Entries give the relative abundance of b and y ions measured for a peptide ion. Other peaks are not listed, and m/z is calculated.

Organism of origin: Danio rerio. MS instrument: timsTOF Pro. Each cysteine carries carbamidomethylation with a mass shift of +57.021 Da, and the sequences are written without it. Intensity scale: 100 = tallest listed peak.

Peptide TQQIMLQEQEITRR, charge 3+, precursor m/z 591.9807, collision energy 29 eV
m/z 772.914 intensidad 100.0 = y12(2+) | m/z 586.823 intensidad 40.5 = y9(2+) |
m/z 652.343 intensidad 37.1 = y10(2+) | m/z 708.885 intensidad 32.9 = y11(2+) |
m/z 401.730 intensidad 14.6 = y6(2+) | m/z 530.281 intensidad 12.1 = y8(2+) |
m/z 466.251 intensidad 11.5 = y7(2+) | m/z 715.381 intensidad 10.8 = b6 |
m/z 972.482 intensidad 9.1 = b8 | m/z 836.944 intensidad 8.9 = y13(2+) |
m/z 230.114 intensidad 7.8 = b2 | m/z 358.172 intensidad 7.4 = b3 |
m/z 432.268 intensidad 6.8 = y3 | m/z 331.220 intensidad 6.6 = y2 |
m/z 674.394 intensidad 6.4 = y5 | m/z 471.256 intensidad 4.5 = b4 |
m/z 545.352 intensidad 2.5 = y4 | m/z 1059.554 intensidad 2.1 = y8 |
m/z 802.453 intensidad 1.9 = y6 | m/z 931.496 intensidad 1.9 = y7 |
m/z 843.439 intensidad 1.7 = b7

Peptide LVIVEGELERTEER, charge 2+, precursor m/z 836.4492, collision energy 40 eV
m/z 425.312 intensidad 100.0 = b4 | m/z 819.396 intensidad 66.7 = y6 |
m/z 740.419 intensidad 60.0 = b7 | m/z 304.162 intensidad 50.0 = y2 |
m/z 326.244 intensidad 48.3 = b3 | m/z 1497.780 intensidad 45.0 = b13 |
m/z 611.376 intensidad 43.3 = b6 | m/z 690.353 intensidad 38.3 = y5 |
m/z 534.252 intensidad 35.0 = y4 | m/z 554.355 intensidad 16.7 = b5 |
m/z 982.546 intensidad 16.7 = b9

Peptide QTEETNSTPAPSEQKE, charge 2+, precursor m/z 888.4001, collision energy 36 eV
m/z 717.341 intensidad 100.0 = y6 | m/z 885.431 intensidad 76.7 = y8 |
m/z 276.155 intensidad 42.3 = y2 | m/z 404.214 intensidad 34.3 = y3 |
m/z 1187.554 intensidad 34.3 = y11 | m/z 589.246 intensidad 29.2 = b5 |
m/z 1417.644 intensidad 28.5 = y13 | m/z 359.156 intensidad 27.7 = b3 |
m/z 533.257 intensidad 27.7 = y4 | m/z 986.479 intensidad 24.1 = y9 |
m/z 488.199 intensidad 21.9 = b4 | m/z 620.289 intensidad 19.7 = y5 |
m/z 788.378 intensidad 19.0 = y7 | m/z 1546.687 intensidad 18.2 = y14 |
m/z 703.289 intensidad 16.8 = b6 | m/z 790.321 intensidad 8.8 = b7 |
m/z 1059.459 intensidad 8.8 = b10 | m/z 1073.511 intensidad 7.3 = y10 |
m/z 1288.602 intensidad 7.3 = y12 | m/z 891.369 intensidad 6.6 = b8

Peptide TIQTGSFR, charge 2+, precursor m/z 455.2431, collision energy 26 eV
m/z 695.347 intensidad 100.0 = y6 | m/z 567.289 intensidad 71.2 = y5 |
m/z 466.241 intensidad 56.2 = y4 | m/z 343.198 intensidad 18.3 = b3 |
m/z 322.187 intensidad 13.9 = y2 | m/z 409.219 intensidad 12.2 = y3 |
m/z 444.245 intensidad 4.6 = b4 | m/z 808.431 intensidad 4.4 = y7 |
m/z 588.299 intensidad 2.2 = b6

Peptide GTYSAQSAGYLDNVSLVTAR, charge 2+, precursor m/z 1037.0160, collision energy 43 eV
m/z 608.267 intensidad 100.0 = b6 | m/z 646.388 intensidad 79.2 = y6 |
m/z 446.272 intensidad 71.7 = y4 | m/z 347.204 intensidad 67.9 = y3 |
m/z 1087.611 intensidad 57.6 = y10 | m/z 695.299 intensidad 52.8 = b7 |
m/z 409.172 intensidad 50.0 = b4 | m/z 559.356 intensidad 48.1 = y5 |
m/z 480.209 intensidad 47.2 = b5 | m/z 859.500 intensidad 44.3 = y8 |
m/z 1593.823 intensidad 44.3 = y15 | m/z 823.358 intensidad 42.5 = b9 |
m/z 766.337 intensidad 41.5 = b8 | m/z 1328.575 intensidad 34.9 = b13 |
m/z 322.140 intensidad 32.1 = b3 | m/z 986.421 intensidad 32.1 = b10 |
m/z 1214.532 intensidad 28.3 = b12 | m/z 1307.695 intensidad 28.3 = y12 |
m/z 974.527 intensidad 27.4 = y9 | m/z 1250.674 intensidad 27.4 = y11 |
m/z 246.156 intensidad 24.5 = y2 | m/z 1378.733 intensidad 22.6 = y13 |
m/z 745.457 intensidad 20.8 = y7 | m/z 1099.505 intensidad 13.2 = b11 |
m/z 1465.765 intensidad 10.4 = y14

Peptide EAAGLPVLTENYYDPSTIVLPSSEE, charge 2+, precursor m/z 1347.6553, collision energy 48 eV
m/z 548.220 intensidad 100.0 = y5 | m/z 661.304 intensidad 17.1 = y6 |
m/z 442.230 intensidad 8.9 = b5 | m/z 751.435 intensidad 7.7 = b8 |
m/z 638.351 intensidad 7.6 = b7 | m/z 760.372 intensidad 6.9 = y7 |
m/z 873.456 intensidad 5.2 = y8 | m/z 1158.589 intensidad 4.5 = y11 |
m/z 364.135 intensidad 4.2 = y3 | m/z 981.525 intensidad 4.2 = b10 |
m/z 1061.536 intensidad 4.2 = y10 | m/z 1421.695 intensidad 4.0 = b13 |
m/z 1258.631 intensidad 3.5 = b12 | m/z 1095.568 intensidad 3.4 = b11 |
m/z 1273.616 intensidad 2.5 = y12 | m/z 974.504 intensidad 2.2 = y9 |
m/z 329.146 intensidad 2.1 = b4 | m/z 1436.679 intensidad 2.1 = y13 |
m/z 1536.722 intensidad 1.2 = b14 | m/z 451.167 intensidad 1.0 = y4 |
m/z 852.483 intensidad 1.0 = b9

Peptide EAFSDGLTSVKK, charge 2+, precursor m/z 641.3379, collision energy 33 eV
m/z 732.461 intensidad 100.0 = y7 | m/z 934.520 intensidad 65.3 = y9 |
m/z 847.488 intensidad 61.0 = y8 | m/z 562.356 intensidad 43.2 = y5 |
m/z 275.208 intensidad 32.6 = y2 | m/z 374.276 intensidad 32.6 = y3 |
m/z 607.236 intensidad 32.6 = b6 | m/z 201.087 intensidad 25.3 = b2 |
m/z 675.440 intensidad 25.3 = y6 | m/z 461.308 intensidad 11.6 = y4 |
m/z 1081.589 intensidad 11.6 = y10

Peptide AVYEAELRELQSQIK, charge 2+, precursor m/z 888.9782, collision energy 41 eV
m/z 260.197 intensidad 100.0 = y2 | m/z 663.298 intensidad 67.6 = b6 |
m/z 1389.701 intensidad 52.9 = b12 | m/z 932.484 intensidad 51.5 = b8 |
m/z 776.383 intensidad 50.0 = b7 | m/z 1001.574 intensidad 42.7 = y8 |
m/z 534.256 intensidad 41.2 = b5 | m/z 463.219 intensidad 35.3 = b4 |
m/z 1174.610 intensidad 30.9 = b10 | m/z 1302.669 intensidad 30.9 = b11 |
m/z 845.473 intensidad 22.1 = y7 | m/z 475.287 intensidad 20.6 = y4 |
m/z 1114.658 intensidad 13.2 = y9 | m/z 1443.780 intensidad 13.2 = y12

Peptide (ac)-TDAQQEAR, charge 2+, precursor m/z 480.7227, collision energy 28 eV
m/z 503.257 intensidad 100.0 = y4 | m/z 631.316 intensidad 82.5 = y5 |
m/z 375.199 intensidad 51.5 = y3 | m/z 817.380 intensidad 48.5 = y7 |
m/z 702.353 intensidad 38.5 = y6 | m/z 330.130 intensidad 33.0 = b3 |
m/z 246.156 intensidad 26.5 = y2 | m/z 715.289 intensidad 16.5 = b6

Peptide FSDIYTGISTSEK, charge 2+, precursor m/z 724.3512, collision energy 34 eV
m/z 350.135 intensidad 100.0 = b3 | m/z 664.351 intensidad 55.9 = y6 |
m/z 626.282 intensidad 34.6 = b5 | m/z 822.420 intensidad 33.8 = y8 |
m/z 551.267 intensidad 32.3 = y5 | m/z 727.330 intensidad 25.7 = b6 |
m/z 463.219 intensidad 22.1 = b4 | m/z 464.235 intensidad 18.4 = y4 |
m/z 721.373 intensidad 16.9 = y7 | m/z 363.187 intensidad 9.6 = y3 |
m/z 985.484 intensidad 8.1 = y9 | m/z 784.351 intensidad 6.6 = b7 |
m/z 1098.568 intensidad 6.6 = y10